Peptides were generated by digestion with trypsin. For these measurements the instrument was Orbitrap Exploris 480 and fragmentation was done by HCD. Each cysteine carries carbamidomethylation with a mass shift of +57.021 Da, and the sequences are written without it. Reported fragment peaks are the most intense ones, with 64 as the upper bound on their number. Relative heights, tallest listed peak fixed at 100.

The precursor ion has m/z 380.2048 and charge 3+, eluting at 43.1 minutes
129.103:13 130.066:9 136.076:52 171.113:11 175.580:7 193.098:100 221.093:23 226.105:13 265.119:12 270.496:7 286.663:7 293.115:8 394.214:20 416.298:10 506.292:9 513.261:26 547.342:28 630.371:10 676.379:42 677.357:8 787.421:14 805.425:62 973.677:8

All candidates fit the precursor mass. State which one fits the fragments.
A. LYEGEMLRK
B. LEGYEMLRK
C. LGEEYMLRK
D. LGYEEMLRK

The peptide is LGYEEMLRK (D). For the b and y ions, the match counts are 4 for A, 4 for B, 4 for C and 6 for D.

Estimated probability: 0.99
Peak labels: 129.103 -> y_1-18, 136.076 -> Imm-Y, 171.113 -> b_2, 193.098 -> int(GY-28), 221.093 -> int(GY), 265.119 -> int(YE-28), 293.115 -> int(YE), 394.214 -> y_6-18(2+), 416.298 -> y_3, 513.261 -> y_8(2+), 547.342 -> y_4, 676.379 -> y_5, 787.421 -> y_6-18, 805.425 -> y_6